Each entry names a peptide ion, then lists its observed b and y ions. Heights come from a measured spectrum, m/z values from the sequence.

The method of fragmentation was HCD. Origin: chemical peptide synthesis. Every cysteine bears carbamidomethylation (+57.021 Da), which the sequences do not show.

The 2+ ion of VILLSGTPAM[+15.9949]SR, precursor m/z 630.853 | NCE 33
175.12	27	y1
213.16	100	b2
326.24	46	b3
439.33	4	b4
524.78	7	y10 2+
577.28	28	y5
678.32	7	y6
735.35	31	y7
822.38	88	y8
935.46	39	y9
1048.55	27	y10

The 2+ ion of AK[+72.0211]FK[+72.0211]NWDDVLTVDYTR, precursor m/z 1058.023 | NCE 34
175.12	51	y1
272.16	100	b2
276.17	15	y2
419.23	46	b3
439.23	71	y3
554.26	45	y4
619.34	18	b4
653.33	24	y5
754.37	51	y6
867.46	52	y7
919.47	7	b6
922.45	12	y14 2+
966.53	46	y8
1081.55	40	y9
1196.58	81	y10
1382.66	57	y11
1496.70	83	y12
1696.82	25	y13
1843.89	20	y14

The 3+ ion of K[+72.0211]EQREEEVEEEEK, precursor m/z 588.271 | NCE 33
147.11	100	y1
276.16	50	y2
330.17	53	b2
372.19	26	b5 2+
405.20	13	y3
436.71	27	b6 2+
501.23	35	b7 2+
534.24	18	y4
653.29	17	y10 2+
663.28	70	y5
717.32	90	y11 2+
762.35	34	y6
781.84	82	y12 2+
872.41	36	b6
891.39	17	y7
1001.45	71	b7

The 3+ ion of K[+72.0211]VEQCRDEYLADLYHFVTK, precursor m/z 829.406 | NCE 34
147.11	100	y1
248.16	57	y2
300.19	80	b2
347.23	30	y3
429.23	80	b3
494.30	40	y4
631.36	39	y5
794.42	29	y6
907.50	32	y7
1022.53	32	y8
1093.57	73	y9
1206.65	29	y10

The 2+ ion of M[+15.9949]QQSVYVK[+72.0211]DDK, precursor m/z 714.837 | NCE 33
147.11	100	y1
262.14	14	y2
276.10	18	b2
377.17	9	y3
404.16	10	b3
577.28	27	y4
577.29	27	y9 2+
676.35	12	y5
839.41	17	y6
938.48	6	y7
1025.52	11	y8
1052.51	25	b8